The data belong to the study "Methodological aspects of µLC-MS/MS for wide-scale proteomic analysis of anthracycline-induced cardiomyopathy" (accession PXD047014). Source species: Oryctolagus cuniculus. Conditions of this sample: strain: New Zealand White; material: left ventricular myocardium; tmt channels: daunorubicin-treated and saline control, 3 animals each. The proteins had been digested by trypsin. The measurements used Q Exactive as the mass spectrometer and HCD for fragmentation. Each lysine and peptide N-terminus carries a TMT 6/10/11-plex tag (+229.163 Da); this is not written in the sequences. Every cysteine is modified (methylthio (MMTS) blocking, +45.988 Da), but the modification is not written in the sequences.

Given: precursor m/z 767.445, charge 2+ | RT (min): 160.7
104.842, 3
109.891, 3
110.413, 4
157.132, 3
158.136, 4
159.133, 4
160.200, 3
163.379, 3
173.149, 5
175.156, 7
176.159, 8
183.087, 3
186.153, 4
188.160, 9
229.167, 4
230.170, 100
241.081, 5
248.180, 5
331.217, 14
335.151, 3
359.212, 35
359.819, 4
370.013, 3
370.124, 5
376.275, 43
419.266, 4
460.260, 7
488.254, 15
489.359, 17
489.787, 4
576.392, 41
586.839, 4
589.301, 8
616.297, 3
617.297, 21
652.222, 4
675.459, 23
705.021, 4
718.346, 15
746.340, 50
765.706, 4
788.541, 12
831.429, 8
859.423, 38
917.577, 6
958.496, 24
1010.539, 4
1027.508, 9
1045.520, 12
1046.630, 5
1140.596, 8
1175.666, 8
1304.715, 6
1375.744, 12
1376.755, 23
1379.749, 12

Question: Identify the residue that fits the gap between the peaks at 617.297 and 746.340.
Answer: A difference of 129.043 is observed; it matches glutamate (E), residue mass 129.043.

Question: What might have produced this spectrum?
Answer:
#1 EEEELVSLK: 0.99

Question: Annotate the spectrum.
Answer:
* 230.170 = tag ion
* 331.217 = a1
* 359.212 = b1
* 376.275 = y1
* 460.260 = a2
* 488.254 = b2
* 489.359 = y2
* 576.392 = y3
* 589.301 = a3
* 617.297 = b3
* 675.459 = y4
* 718.346 = a4
* 746.340 = b4
* 788.541 = y5
* 831.429 = a5
* 859.423 = b5
* 917.577 = y6
* 958.496 = b6
* 1027.508 = b7-H2O
* 1045.520 = b7
* 1046.630 = y7
* 1140.596 = b8-H2O
* 1175.666 = y8

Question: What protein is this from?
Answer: Troponin T, cardiac muscle (TNNT2, P09741), residues 130 to 138 (not unique: other genes encoding it, 1).

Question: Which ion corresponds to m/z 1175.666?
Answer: m/z 1175.666 = y8; the last 8 residues (EEELVSLK), charge 1+.